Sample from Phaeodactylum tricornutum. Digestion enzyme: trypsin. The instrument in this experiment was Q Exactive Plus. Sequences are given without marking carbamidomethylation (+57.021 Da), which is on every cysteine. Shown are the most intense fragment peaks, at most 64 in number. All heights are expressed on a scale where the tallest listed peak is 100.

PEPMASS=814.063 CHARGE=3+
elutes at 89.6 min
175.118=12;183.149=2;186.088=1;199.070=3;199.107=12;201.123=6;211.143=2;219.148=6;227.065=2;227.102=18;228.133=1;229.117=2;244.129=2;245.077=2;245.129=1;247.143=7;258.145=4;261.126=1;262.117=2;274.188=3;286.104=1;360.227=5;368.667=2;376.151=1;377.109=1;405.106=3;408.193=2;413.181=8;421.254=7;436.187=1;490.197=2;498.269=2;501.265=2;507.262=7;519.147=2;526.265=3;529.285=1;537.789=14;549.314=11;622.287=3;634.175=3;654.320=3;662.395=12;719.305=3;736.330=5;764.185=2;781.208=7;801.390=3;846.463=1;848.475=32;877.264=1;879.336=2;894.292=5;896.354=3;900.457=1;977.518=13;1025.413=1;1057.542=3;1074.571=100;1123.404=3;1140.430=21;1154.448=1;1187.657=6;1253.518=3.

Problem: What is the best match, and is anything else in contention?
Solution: VFIM[Oxidation]DNCEDILPEWLQFVR (prob. 99%)

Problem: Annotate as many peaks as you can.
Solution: 175.118 y1 +R; 274.188 y2 +V; 421.254 y3 +F; 549.314 y4 +Q; 662.395 y5 +L; 848.475 y6 +W; 977.518 y7 +E; 1074.571 y8 +P; 537.789 y8^2+; 1187.657 y9 +L; 247.143 b2 +VF; 360.227 b3 +I; 507.262 b4 +M[Oxidation]; 622.287 b5 +D; 736.330 b6 +N; 896.354 b7 +C; 1025.413 b8 +E; 1140.430 b9 +D; 1253.518 b10 +I; 1057.542 y8-NH3; 719.305 b6-NH3; 879.336 b7-NH3; 1123.404 b9-NH3; 219.148 a2; 183.149 int. LP-CO; 199.107 int. PE-CO; 201.123 int. DI-CO; 211.143 int. LP; 227.065 int. ED-H2O; 227.102 int. PE; 229.117 int. DI; 245.077 int. ED; 261.126 int. IM[Oxidation]; 376.151 int. IM[Oxidation]D; 377.109 int. M[Oxidation]DN; 405.106 int. CED; 408.193 int. FIM[Oxidation]; 413.181 int. PEW; 490.197 int. IM[Oxidation]DN; 519.147 int. DNCE; 526.265 int. LPEW; 654.320 int. PEWLQ; 801.390 int. PEWLQF

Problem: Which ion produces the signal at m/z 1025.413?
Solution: The ion b8 accounts for m/z 1025.413: the first 8 residues (VFIMDNCE), charge 1+.

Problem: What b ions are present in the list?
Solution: b2, b3, b4, b5, b6, b7, b8, b9 and b10.

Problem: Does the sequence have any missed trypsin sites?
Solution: Count: 0.

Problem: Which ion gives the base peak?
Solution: Identity of m/z 1074.571: y8 - the last 8 residues (PEWLQFVR), charge 1+.